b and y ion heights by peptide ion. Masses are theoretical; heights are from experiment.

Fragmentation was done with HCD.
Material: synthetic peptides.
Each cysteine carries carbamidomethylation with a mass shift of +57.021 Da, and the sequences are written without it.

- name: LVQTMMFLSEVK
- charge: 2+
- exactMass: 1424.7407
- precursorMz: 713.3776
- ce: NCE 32
m/e	norm. int.	assignment
147.113	314	y1
213.160	618	b2
246.181	354	y2
341.218	283	b3
375.224	137	y3
427.228	45	y7²⁺
442.266	146	b4
462.256	738	y4
492.748	17	y8²⁺
573.307	19	b5
575.340	555	y5
607.301	29	y10²⁺
656.836	17	y11²⁺
722.408	805	y6
851.415	20	b7
853.449	820	y7
984.489	661	y8
1085.537	999	y9
1213.596	604	y10
1312.664	43	y11
$$$$

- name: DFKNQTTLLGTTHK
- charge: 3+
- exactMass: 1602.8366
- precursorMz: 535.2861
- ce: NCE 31
m/e	norm. int.	assignment
147.113	103	y1
263.103	73	b2
272.148	35	y5²⁺
284.172	119	y2
317.153	21	b5²⁺
328.690	175	y6²⁺
367.677	50	b6²⁺
385.219	110	y3
385.232	110	y7²⁺
391.198	34	b3
418.201	44	b7²⁺
435.756	24	y8²⁺
474.743	22	b8²⁺
486.267	107	y4
486.280	107	y9²⁺
505.241	83	b4
531.285	13	b9²⁺
543.289	999	y5
607.330	27	y11²⁺
633.299	79	b5
656.373	728	y6
671.378	83	y12²⁺
729.373	14	b13²⁺
734.347	61	b6
769.457	310	y7
835.394	152	b7
870.504	152	y8
948.479	107	b8
971.552	19	y9
$$$$

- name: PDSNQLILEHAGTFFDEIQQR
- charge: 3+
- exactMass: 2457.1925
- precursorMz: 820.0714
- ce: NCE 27
m/e	norm. int.	assignment
175.119	278	y1
213.087	712	b2
300.119	274	b3
303.178	138	y2
414.162	191	b4
431.236	196	y3
542.221	334	b5
544.320	173	y4
574.291	799	b10²⁺
609.809	822	b11²⁺
655.305	385	b6
673.363	439	y5
688.844	210	b13²⁺
724.849	495	y12²⁺
768.389	340	b7
788.390	491	y6
845.913	750	y14²⁺
881.473	149	b8
893.426	229	b16²⁺
902.455	999	y15²⁺
935.458	609	y7
958.997	524	y16²⁺
1010.515	251	b9
1014.489	168	b18²⁺
1023.026	227	y17²⁺
1080.048	183	y18²⁺
1082.526	506	y8
1123.564	639	y19²⁺
1181.077	562	y20²⁺
1240.596	969	y10
1311.633	488	y11
1448.692	138	y12
$$$$

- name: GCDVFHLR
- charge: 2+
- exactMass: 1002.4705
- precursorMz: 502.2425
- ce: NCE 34
m/e	norm. int.	assignment
175.119	999	y1
218.059	381	b2
288.203	294	y2
333.086	441	b3
425.262	347	y3
473.732	144	y7²⁺
572.330	810	y4
671.399	301	y5
786.426	794	y6
$$$$

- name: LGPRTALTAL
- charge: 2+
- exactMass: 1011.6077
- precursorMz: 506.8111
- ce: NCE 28
m/e	norm. int.	assignment
132.102	510	y1
171.113	48	b2
203.139	570	y2
268.166	24	b3
298.679	28	b6²⁺
304.187	83	y3
355.221	65	b7²⁺
405.745	212	b8²⁺
421.758	19	y8²⁺
424.267	15	b4
441.264	141	b9²⁺
525.314	23	b5
596.352	201	b6
709.436	645	b7
810.483	999	b8
842.509	44	y8
881.520	911	b9
899.531	97	y9
$$$$

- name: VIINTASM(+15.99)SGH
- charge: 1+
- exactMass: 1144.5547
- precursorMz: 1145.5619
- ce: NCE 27
m/e	norm. int.	assignment
156.077	109	y1
213.098	86	y2
213.160	89	b2
300.130	194	y3
326.244	31	b3
440.287	48	b4
447.166	383	y4
534.198	999	y5
541.334	134	b5
605.235	397	y6
612.372	194	b6
699.404	101	b7
706.282	344	y7
820.325	458	y8
846.439	94	b8
933.409	447	y9
990.492	131	b10
$$$$

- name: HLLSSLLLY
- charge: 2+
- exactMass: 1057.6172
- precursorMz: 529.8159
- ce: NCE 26
m/e	norm. int.	assignment
182.081	331	y1
251.150	17	b2
295.165	284	y2
326.195	36	b6²⁺
364.234	15	b3
382.737	158	b7²⁺
408.249	9	y3
439.279	36	b8²⁺
451.266	9	b4
538.298	29	b5
651.382	408	b6
764.466	999	b7
877.551	248	b8
$$$$

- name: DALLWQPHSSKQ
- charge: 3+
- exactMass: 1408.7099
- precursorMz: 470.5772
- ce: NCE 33
m/e	norm. int.	assignment
147.076	373	y1
187.071	759	b2
225.121	10	y4²⁺
275.171	59	y2
293.651	72	y5²⁺
342.177	160	y6²⁺
362.203	52	y3
406.206	34	y7²⁺
449.235	168	y4
499.246	320	y8²⁺
555.788	175	y9²⁺
586.294	163	y5
612.330	21	y10²⁺
632.328	60	b11²⁺
647.849	14	y11²⁺
683.347	999	y6
811.406	66	y7
997.485	95	y8
1110.569	9	y9
$$$$

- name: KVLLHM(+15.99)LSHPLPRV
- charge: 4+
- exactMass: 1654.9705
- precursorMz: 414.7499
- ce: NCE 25
m/e	norm. int.	assignment
118.086	45	y1
291.192	999	y5²⁺
296.202	105	b5²⁺
359.208	96	b9³⁺
359.722	39	y6²⁺
369.720	75	b6²⁺
371.240	739	y3
391.558	18	b10³⁺
401.554	88	y10³⁺
403.238	31	y7²⁺
429.253	75	b11³⁺
439.248	72	y11³⁺
454.339	51	b4
459.780	93	y8²⁺
469.778	30	b8²⁺
476.943	317	y12³⁺
484.324	76	y4
509.966	567	y13³⁺
533.297	284	y9²⁺
538.308	329	b9²⁺
581.377	244	y5
601.827	99	y10²⁺
658.369	65	y11²⁺
851.517	14	b7
938.549	19	b8
$$$$